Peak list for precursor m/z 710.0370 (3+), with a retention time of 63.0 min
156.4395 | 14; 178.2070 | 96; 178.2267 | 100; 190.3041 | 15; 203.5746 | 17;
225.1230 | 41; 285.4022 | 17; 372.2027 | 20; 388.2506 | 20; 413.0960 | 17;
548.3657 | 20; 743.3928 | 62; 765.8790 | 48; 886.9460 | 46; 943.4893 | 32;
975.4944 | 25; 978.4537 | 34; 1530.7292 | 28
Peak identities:
* 225.12 = b2-18
* 372.20 = y6^2
* 388.25 = y3
* 743.39 = y6
* 765.88 = y12^2
* 886.95 = y14^2
* 943.49 = y15^2
* 975.49 = y8
* 1530.73 = y12
Hits:
  [Acetyl]-SLLNKPK[GG]SEMTPEELQK (0.85)
Mods: acetylation on the N-terminus and a diglycine remnant of ubiquitin on K7
Chemical formula: C91H154N24O32S
Monoisotopic mass: 2127.0882 Da
Precursor error: +0.5 ppm
Backbone bonds with an ion: 6 of 16
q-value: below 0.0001

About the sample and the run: In terms of species, the sample is from Homo sapiens. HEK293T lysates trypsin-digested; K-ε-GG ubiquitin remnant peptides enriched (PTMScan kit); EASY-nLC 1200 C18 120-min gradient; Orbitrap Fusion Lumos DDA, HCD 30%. Sample conditions: strain: HEK293T; material: cells; extract: K-ε-GG ubiquitin remnant peptide enrichment. Protein digestion was performed with trypsin. Instrument = Orbitrap Fusion Lumos; fragmentation = HCD.